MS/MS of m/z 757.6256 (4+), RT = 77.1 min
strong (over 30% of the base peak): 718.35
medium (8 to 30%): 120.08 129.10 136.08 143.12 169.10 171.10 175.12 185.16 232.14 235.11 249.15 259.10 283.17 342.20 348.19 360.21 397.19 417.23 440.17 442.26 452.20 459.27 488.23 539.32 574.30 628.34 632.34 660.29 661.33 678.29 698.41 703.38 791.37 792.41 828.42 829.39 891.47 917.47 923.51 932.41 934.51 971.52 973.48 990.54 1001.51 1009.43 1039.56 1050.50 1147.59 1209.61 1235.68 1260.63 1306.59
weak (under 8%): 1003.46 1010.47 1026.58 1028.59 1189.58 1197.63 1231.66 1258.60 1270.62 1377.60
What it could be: {"GIAYLEFKSEAIAEKAMEEAQGSDVQGR": "probable, 90%"}
Modifications: none | Elemental formula: C130H207N35O46S | Bond coverage: 10 of 27 | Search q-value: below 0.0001 | Stretches of unproven order: G1-A11, I12-K15, M17-Q21
Fragment ions: Imm-F (120.08), Imm-Y (136.08), a2+ (143.12), y1+ (175.12), y2+ (232.14), y3+ (360.21), y4+ (459.27), y5+ (574.30), y6+ (661.33), y7+ (718.35), y8-NH3+ (829.39), b11+ (1209.61), y12+ (1306.59), y13+ (1377.60)

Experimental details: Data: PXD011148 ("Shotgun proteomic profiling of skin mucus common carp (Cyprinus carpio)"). This one is from Cyprinus carpio. Mucus solubilized in urea/thiourea/CHAPS lysis buffer, sonicated; 1D SDS-PAGE, silver staining, in-gel trypsin digestion; nano-LC on a 25 cm PepMap C18 column, TripleTOF 5600+ with IDA library runs and SWATH quantification. Digestion was done with trypsin. The instrument used was TripleTOF 5600.